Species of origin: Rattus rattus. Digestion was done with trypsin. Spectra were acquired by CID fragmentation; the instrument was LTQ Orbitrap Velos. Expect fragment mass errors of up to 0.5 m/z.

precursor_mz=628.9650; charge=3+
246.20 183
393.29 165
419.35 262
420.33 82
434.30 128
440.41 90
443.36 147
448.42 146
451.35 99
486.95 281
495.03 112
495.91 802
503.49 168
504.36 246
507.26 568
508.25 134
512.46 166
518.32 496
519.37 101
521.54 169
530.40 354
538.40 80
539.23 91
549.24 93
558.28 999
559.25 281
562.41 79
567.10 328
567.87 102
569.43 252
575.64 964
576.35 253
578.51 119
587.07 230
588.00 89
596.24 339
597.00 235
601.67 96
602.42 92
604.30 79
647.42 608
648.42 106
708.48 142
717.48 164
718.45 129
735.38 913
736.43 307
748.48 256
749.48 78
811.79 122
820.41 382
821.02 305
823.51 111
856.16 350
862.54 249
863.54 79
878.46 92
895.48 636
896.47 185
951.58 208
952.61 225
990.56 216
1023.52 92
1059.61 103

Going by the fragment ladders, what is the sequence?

A neutral mass of 1883.873 Da follows from the precursor at m/z 628.9650 with charge 3+.

From the C-terminus, the y series, with water plus one proton (19.018) as its origin:
y2 246.20: +227.18 = perhaps A + R, or L/I + N, or Q + V (order unknown)
y3 393.29: +147.09 = a mass that would fit F, or M(+15.99)
y4 507.26: +113.97 = N
y6 735.38: +228.12 = perhaps D + L/I, or E + V, or M + P, or N + N (order unknown)
y7 895.48: +160.10 = C(+57.02)
y8 1023.52: +128.04 = Q
From the end of the y ladder to the whole peptide (MH+): 861.36 = a gap (residues unknown)

We read the b series from the N-terminus, starting from a proton (1.007):
b1 419.35: +418.34 = N with the terminal +304.21
b2 518.32: +98.97 = V
b3 647.42: +129.10 = E
b4 748.48: +101.06 = T
b5 862.54: +114.06 = N
b6 990.56: +128.02 = Q

Partial sequence: (itraq8)-NVETNQC(cam)<228.12>N<147.09><227.18>.

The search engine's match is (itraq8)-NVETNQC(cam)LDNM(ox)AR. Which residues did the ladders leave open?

228.12: LD, 228.111 by calculation
147.09: M(ox), 147.035 by calculation
227.18: AR, 227.138 by calculation
Total: 1883.877 Da calculated, 1883.873 Da from the precursor.

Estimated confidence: confident
Assigned peaks: y2 at 246.20 | y3 at 393.29 | y4 at 507.26 | y6 at 735.38 | y7 at 895.48 | y7^2+ at 448.42 | y8 at 1023.52 | y8^2+ at 512.46 | y9^2+ at 569.43 | b1 at 419.35 | b2 at 518.32 | b3 at 647.42 | b4 at 748.48 | b5 at 862.54 | b6 at 990.56 | b6^2+ at 495.91 | b7^2+ at 575.64 | b11^2+ at 820.41 | b12^2+ at 856.16 | y5-H2O at 604.30 | b6-H2O^2+ at 486.95 | b7-H2O^2+ at 567.10 | b1 M+1 at 420.33 | y4 M+1 at 508.25 | b2 M+1 at 519.37 | b3 M+1 at 648.42 | y6 M+1 at 736.43 | b4 M+1 at 749.48 | b5 M+1 at 863.54 | y7 M+1 at 896.47